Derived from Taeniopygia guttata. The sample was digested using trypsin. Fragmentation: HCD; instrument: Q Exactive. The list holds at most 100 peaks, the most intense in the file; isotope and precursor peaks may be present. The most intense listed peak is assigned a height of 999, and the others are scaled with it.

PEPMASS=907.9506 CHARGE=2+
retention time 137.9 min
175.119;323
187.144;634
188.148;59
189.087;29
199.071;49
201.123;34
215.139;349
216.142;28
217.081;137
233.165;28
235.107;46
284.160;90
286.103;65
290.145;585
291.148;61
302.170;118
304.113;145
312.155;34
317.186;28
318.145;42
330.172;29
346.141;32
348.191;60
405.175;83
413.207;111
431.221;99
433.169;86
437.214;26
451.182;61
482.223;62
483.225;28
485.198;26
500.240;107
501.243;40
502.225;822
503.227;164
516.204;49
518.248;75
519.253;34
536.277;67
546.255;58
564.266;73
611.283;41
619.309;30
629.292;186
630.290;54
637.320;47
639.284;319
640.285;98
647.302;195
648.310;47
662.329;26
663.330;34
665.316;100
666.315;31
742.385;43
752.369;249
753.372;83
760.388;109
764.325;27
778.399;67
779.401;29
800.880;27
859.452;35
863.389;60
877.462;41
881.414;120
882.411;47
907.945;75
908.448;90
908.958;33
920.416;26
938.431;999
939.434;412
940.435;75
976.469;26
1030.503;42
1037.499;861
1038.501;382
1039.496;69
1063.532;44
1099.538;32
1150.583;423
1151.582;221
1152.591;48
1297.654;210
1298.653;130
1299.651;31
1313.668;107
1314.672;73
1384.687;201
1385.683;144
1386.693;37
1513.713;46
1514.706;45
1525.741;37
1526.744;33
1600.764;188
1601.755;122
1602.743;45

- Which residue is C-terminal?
  R, that is, arginine.

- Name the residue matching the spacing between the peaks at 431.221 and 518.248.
  The difference is 87.027, which corresponds to serine (S), residue mass 87.032.

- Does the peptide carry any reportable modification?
  None to report.

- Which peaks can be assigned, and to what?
  175.119 y1 +R; 290.145 y2 +D; 405.175 y3 +D; 502.225 y4 +P; 639.284 y5 +H; 752.369 y6 +L; 881.414 y7 +E; 938.431 y8 +G; 1037.499 y9 +V; 1150.583 y10 +I; 1297.654 y11 +F; 1384.687 y12 +S; 1513.713 y13 +E; 1600.764 y14 +S; 800.880 y14++; 215.139 b2 +TL; 302.170 b3 +S; 431.221 b4 +E; 518.248 b5 +S; 665.316 b6 +F; 778.399 b7 +I; 877.462 b8 +V; 1063.532 b10 +GE; 1313.668 b12 +LH; 1525.741 b14 +PD; 485.198 y4-NH3; 863.389 y7-H2O; 920.416 y8-H2O; 284.160 b3-H2O; 413.207 b4-H2O; 500.240 b5-H2O; 647.302 b6-H2O; 760.388 b7-H2O; 859.452 b8-H2O; 187.144 a2; 637.320 a6; 907.945 parent++; 189.087 internal-SE-CO; 199.071 internal-SE-H2O; 201.123 internal-LS; 217.081 internal-SE; 235.107 internal-SF; 286.103 internal-SES-H2O; 304.113 internal-SES; 348.191 internal-SFI; 437.214 internal-GELH; 451.182 internal-SESF; 188.148 a2 isotope; 216.142 b2 isotope; 291.148 y2 isotope; 501.243 b5-H2O isotope; 503.227 y4 isotope; 519.253 b5 isotope; 640.285 y5 isotope; 648.310 b6-H2O isotope; 666.315 b6 isotope; 753.372 y6 isotope; 779.401 b7 isotope; 882.411 y7 isotope; 908.448 parent++ isotope; 908.958 parent++ 2nd isotope; 939.434 y8 isotope; 940.435 y8 2nd isotope; 1038.501 y9 isotope; 1039.496 y9 2nd isotope; 1151.582 y10 isotope; 1152.591 y10 2nd isotope; 1298.653 y11 isotope; 1299.651 y11 2nd isotope; 1314.672 b12 isotope; 1385.683 y12 isotope; 1386.693 y12 2nd isotope; 1514.706 y13 isotope; 1526.744 b14 isotope; 1601.755 y14 isotope

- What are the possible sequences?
  TLSESFIVGELHPDDR
Reliability: almost certain, 99%
Other contenders: none in contention

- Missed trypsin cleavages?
  There are none.

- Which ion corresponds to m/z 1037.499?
  Ion: y9. m/z: 1037.499. Corresponds to the last 9 residues (VGELHPDDR), charge 1+.

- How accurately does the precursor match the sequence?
  The deviation from the calculated m/z of 907.9496 is +1.1 ppm.

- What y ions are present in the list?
  y1, y2, y3, y4, y5, y6, y7, y8, y9, y10, y11, y12, y13 and y14.